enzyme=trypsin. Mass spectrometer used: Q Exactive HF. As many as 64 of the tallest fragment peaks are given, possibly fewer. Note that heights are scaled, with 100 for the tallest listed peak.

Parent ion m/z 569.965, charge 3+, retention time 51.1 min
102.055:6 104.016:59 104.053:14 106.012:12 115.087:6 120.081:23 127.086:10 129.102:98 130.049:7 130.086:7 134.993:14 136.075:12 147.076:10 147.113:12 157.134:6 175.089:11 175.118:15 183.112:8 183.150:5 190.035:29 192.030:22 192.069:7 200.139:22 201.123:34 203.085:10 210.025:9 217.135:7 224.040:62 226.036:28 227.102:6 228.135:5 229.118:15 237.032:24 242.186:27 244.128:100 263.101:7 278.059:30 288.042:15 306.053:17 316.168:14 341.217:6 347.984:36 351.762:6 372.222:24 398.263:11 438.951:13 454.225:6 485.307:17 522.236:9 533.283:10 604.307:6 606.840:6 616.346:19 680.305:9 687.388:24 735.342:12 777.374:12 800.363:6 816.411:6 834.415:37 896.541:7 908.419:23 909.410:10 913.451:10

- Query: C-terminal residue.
  Q, that is, glutamine.

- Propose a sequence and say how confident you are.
  1. VESAKDFMIAMLKPQ (prob. 99%)

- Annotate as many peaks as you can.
  102.06 Imm-E, 104.05 Imm-M, 120.08 Imm-F, 130.05 y1-NH3, 147.08 y1, 201.12 a2, 227.10 y2-NH3, 229.12 b2, 244.13 y2, 316.17 int(MIA), 372.22 y3, 485.31 y4, 522.24 int(KDFM), 616.35 y5, 687.39 y6, 777.37 b7, 908.42 b8

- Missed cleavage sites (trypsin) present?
  Yes, 1; the enzyme did not cut after K5.

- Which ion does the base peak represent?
  Identity of m/z 244.128: y2 - the last 2 residues (PQ), charge 1+.